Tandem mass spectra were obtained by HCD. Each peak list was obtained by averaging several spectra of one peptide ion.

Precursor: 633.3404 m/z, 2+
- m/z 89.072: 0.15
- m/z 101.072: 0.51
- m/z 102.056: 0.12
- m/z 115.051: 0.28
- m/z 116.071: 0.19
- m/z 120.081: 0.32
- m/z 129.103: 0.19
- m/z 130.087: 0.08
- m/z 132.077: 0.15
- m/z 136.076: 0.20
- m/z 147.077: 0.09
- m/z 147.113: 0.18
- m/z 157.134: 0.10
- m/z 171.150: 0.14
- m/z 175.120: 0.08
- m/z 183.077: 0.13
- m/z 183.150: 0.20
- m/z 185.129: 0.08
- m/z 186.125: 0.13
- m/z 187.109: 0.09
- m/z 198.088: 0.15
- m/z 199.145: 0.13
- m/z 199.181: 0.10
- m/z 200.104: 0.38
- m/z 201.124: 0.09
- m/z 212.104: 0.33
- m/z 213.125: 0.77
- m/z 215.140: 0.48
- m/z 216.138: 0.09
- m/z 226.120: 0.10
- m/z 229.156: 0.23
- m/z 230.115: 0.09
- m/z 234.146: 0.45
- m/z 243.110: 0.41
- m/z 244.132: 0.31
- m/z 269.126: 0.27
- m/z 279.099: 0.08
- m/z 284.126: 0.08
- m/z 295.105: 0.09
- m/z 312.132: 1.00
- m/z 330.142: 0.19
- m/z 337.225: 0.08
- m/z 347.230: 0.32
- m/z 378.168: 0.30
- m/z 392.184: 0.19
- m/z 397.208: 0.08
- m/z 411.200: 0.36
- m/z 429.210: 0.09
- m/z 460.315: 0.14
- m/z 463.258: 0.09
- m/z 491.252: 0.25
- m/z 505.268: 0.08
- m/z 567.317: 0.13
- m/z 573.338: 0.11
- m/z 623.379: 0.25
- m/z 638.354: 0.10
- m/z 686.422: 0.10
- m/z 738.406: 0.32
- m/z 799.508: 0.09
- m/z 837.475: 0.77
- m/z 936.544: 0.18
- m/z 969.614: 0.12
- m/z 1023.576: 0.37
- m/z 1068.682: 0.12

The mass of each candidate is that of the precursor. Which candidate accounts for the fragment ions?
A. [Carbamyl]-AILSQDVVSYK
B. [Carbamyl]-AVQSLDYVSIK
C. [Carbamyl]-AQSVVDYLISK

C fits best. Compare the matched b and y ions: 3 for A, 5 for B and 13 for C.

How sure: very high
Identified fragments: 101.072 [imm. Q] | 115.051 [b(1)] | 129.103 [y(1)-H2O] | 130.087 [y(1)-NH3] | 136.076 [imm. Y] | 147.113 [y(1)] | 171.150 [VV-CO internal] | 187.109 [SV internal] | 199.145 [VV internal] | 201.124 [IS internal] | 216.138 [y(2)-H2O] | 234.146 [y(2)] | 243.110 [b(2)] | 279.099 [DY internal] | 312.132 [b(3)-H2O] | 330.142 [b(3)] | 347.230 [y(3)] | 378.168 [VDY internal] | 392.184 [DYL internal] | 411.200 [b(4)-H2O] | 429.210 [b(4)] | 460.315 [y(4)] | 491.252 [VDYL internal] | 505.268 [DYLI internal] | 567.317 [y(10)-H2O^2+] | 623.379 [y(5)] | 738.406 [y(6)] | 837.475 [y(7)] | 936.544 [y(8)] | 1023.576 [y(9)]